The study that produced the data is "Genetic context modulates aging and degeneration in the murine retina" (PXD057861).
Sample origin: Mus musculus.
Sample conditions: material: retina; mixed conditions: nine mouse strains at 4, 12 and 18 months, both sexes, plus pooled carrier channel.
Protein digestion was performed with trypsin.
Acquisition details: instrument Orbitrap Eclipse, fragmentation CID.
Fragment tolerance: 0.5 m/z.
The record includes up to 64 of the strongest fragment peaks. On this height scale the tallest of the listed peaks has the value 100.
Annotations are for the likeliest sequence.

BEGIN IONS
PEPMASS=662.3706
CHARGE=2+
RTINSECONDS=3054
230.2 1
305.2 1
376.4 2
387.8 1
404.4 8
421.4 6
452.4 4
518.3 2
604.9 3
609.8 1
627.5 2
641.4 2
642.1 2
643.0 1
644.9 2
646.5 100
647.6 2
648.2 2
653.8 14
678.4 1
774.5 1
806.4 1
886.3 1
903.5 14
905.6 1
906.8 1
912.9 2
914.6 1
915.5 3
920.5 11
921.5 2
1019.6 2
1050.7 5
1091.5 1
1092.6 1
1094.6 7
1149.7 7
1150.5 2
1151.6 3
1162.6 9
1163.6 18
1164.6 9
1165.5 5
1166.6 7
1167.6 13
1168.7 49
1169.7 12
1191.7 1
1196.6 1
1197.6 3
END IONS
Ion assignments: 421.4 is y3, 920.5 is y7, 404.4 is b1, 518.3 is b2, 646.5 is b3, 774.5 is b4, 903.5 is b5, 1050.7 is b6, 1149.7 is b7, 376.4 is a1, 647.6 is b3 isotope, 921.5 is y7 isotope, 1150.5 is b7 isotope
What it could be: {"[+304.2071]-VNQQEFVR": 0.99}
Chemical formula: C52[13C]7H95N15[15N]2O17 | Calculated mass: 1322.7267 Da | Explained intensity: 46% | Cleavages seen: 7 of 7 | Species: Mus musculus | Measured neutral mass: 1322.727 Da | Stretches of unproven order: none